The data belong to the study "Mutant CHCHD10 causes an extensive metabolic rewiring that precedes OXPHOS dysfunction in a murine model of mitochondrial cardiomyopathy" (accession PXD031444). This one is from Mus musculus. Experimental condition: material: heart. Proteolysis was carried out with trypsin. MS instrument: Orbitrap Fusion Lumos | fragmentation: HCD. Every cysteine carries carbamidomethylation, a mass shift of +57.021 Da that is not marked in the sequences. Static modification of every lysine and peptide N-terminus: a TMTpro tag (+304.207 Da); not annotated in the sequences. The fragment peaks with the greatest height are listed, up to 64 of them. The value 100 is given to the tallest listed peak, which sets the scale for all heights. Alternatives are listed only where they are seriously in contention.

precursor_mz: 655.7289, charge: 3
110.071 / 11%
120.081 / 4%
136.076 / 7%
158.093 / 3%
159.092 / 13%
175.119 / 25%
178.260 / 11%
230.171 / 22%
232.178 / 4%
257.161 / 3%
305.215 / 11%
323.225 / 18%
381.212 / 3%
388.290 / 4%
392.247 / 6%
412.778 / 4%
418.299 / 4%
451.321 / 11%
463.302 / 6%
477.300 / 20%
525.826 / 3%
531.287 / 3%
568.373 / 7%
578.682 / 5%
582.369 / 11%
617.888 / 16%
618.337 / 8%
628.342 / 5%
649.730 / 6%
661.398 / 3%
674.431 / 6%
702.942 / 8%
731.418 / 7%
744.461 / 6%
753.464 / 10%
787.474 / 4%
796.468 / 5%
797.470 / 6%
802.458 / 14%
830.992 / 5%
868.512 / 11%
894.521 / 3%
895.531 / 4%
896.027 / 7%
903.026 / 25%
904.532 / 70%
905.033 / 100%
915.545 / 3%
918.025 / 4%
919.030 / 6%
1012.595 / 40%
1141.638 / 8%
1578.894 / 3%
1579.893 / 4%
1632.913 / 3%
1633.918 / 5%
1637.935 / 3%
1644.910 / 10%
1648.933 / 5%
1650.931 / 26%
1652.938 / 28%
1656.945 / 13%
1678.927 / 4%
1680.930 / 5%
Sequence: SKEPIALGTWVR
Reliability: confident
Mods: only the fixed ones | Molecular formula: C78[13C]14H151N19[15N]4O23 | Mass error: -2.8 ppm | Intensity explained: 33% | Backbone bonds with an ion: 10 of 11 | Protein's organism: Mus musculus | Precursor neutral mass: 1964.165 Da | Residues the ladder does not order: W10-V11
Fragment ions: 158.093: y1-17; 159.092: imm(W); 175.119: y1; 257.161: y2-17; 305.215: tag ion; 392.247: b1; 412.778: b2^2+; 477.300: b3^2+; 525.826: b4^2+; 582.369: b5^2+; 617.888: b6^2+; 618.337: y5; 649.730: p-18^3+; 674.431: b7^2+; 702.942: b8^2+; 731.418: y6; 744.461: b9-18^2+; 753.464: b9^2+; 787.474: y11^2+; 802.458: y7; 915.545: y8; 1012.595: y9; 1141.638: y10